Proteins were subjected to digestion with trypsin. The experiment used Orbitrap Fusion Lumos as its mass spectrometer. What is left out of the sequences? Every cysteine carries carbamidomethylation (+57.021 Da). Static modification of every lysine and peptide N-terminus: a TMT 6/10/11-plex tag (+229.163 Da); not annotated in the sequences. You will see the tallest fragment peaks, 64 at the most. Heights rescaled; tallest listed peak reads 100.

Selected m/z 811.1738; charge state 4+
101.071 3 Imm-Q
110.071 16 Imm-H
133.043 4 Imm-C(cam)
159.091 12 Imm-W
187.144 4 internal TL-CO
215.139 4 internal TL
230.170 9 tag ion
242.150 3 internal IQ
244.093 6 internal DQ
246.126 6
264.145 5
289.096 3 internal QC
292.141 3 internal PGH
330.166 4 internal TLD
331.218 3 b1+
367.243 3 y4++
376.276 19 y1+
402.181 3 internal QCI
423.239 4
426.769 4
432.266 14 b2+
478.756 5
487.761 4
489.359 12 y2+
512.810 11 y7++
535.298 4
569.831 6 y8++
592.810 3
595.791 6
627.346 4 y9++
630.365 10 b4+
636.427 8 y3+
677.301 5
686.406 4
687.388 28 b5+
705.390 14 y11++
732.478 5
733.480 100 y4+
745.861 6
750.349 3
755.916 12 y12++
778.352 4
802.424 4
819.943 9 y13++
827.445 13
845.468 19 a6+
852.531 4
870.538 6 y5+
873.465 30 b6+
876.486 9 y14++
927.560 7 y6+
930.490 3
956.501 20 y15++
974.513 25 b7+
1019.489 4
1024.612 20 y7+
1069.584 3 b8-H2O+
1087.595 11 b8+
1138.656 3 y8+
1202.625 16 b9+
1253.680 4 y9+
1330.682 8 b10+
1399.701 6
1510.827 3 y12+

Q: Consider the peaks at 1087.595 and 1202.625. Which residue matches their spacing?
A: The two peaks differ by 115.030; this matches aspartate (D), residue mass 115.027.

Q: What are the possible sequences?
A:
1) TTPTGWTLDQCIQTGVDNPGHPFIK	very strong, 99%

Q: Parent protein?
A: Creatine kinase U-type, mitochondrial (CKMT1B, A0ABI8ACP1), residues 201 to 225.

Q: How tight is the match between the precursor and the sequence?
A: Computed m/z 811.1734, giving +0.5 ppm error.

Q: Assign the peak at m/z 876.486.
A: m/z 876.486 is assigned as y14++, that is, the last 14 residues (IQTGVDNPGHPFIK), charge 2+.